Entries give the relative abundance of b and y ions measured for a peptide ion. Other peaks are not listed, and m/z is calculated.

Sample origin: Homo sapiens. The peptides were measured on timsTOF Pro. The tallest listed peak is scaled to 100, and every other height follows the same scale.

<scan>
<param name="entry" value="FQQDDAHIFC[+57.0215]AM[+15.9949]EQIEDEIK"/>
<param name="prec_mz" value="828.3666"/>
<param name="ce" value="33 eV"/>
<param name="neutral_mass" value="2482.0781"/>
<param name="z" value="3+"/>
<mz_values>260.197 276.134 373.700 389.239 404.193 421.675 478.217 504.266 551.751 575.768 611.287 631.767 633.309 634.247 667.285 691.302 705.284 740.803 746.393 764.837 805.324 821.379 842.343 869.353 874.452 889.908 925.427 925.895 955.427 990.417 1003.494 1040.453 1102.495 1104.483 1150.530 1168.512 1168.994 1221.567 1262.526 1333.563 1381.597 1528.666</mz_values>
<intensity_values>38 100 22 22 48 34 34 73 29 44 46 38 29 25 37 43 27 35 40 29 26 39 25 31 51 37 17 14 20 38 25 50 34 56 35 26 30 20 16 15 6 20</intensity_values>
<label>"y2+" "b2+" "y6++" "y3+" "b3+" "b7++" "b8++" "y4+" "b9++" "y9++" "y10++" "b10++" "y5+" "b5+" "b11++" "y11++" "b6+" "b12++" "y6+" "y12++" "b13++" "y13++" "b7+" "b14++" "y7+" "y14++" "y15++" "b15++" "b8+" "b16++" "y8+" "y17++" "b9+" "y18++" "y9+" "y19++" "b19++" "y10+" "b10+" "b11+" "y11+" "y12+"</label>
</scan>

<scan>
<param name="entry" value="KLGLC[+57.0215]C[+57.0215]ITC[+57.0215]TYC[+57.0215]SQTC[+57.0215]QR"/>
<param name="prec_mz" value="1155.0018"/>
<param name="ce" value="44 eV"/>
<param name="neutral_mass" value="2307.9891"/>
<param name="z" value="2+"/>
<mz_values>572.323 939.377 1102.440 1106.516 1203.488 1207.563 1464.566 1577.651</mz_values>
<intensity_values>96 57 67 100 37 39 76 16</intensity_values>
<label>"b5+" "y7+" "y8+" "b9+" "y9+" "b10+" "y11+" "y12+"</label>
</scan>

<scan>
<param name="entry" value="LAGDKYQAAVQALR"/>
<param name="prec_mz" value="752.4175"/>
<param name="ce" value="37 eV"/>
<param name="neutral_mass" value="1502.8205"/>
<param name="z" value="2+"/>
<mz_values>242.150 485.272 487.299 586.367 648.335 657.404 728.441 776.394 856.500 1017.536 1019.563 1319.707</mz_values>
<intensity_values>100 53 13 54 75 59 11 13 10 21 58 45</intensity_values>
<label>"b3+" "b5+" "y4+" "y5+" "b6+" "y6+" "y7+" "b7+" "y8+" "b10+" "y9+" "y12+"</label>
</scan>

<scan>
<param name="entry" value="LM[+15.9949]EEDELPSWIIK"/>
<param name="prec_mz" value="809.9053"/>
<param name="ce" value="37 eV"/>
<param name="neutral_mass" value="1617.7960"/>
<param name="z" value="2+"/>
<mz_values>260.197 261.127 373.281 390.169 519.212 559.360 634.239 646.392 743.445 763.281 856.529 876.366 973.418 985.572 1060.450 1100.599 1229.641 1358.684 1359.614 1472.698</mz_values>
<intensity_values>33 45 21 22 26 28 29 40 100 45 49 34 5 32 12 19 26 12 10 11</intensity_values>
<label>"y2+" "b2+" "y3+" "b3+" "b4+" "y4+" "b5+" "y5+" "y6+" "b6+" "y7+" "b7+" "b8+" "y8+" "b9+" "y9+" "y10+" "y11+" "b11+" "b12+"</label>
</scan>

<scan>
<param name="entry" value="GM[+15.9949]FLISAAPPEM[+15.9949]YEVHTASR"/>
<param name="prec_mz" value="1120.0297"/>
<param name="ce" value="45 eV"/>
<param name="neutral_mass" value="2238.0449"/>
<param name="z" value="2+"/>
<mz_values>333.188 352.133 434.236 465.217 578.301 665.333 670.363 736.370 799.406 807.407 962.469 1432.653 1503.690</mz_values>
<intensity_values>94 62 53 53 75 71 66 67 100 80 23 62 29</intensity_values>
<label>"y3+" "b3+" "y4+" "b4+" "b5+" "b6+" "y6+" "b7+" "y7+" "b8+" "y8+" "y12+" "y13+"</label>
</scan>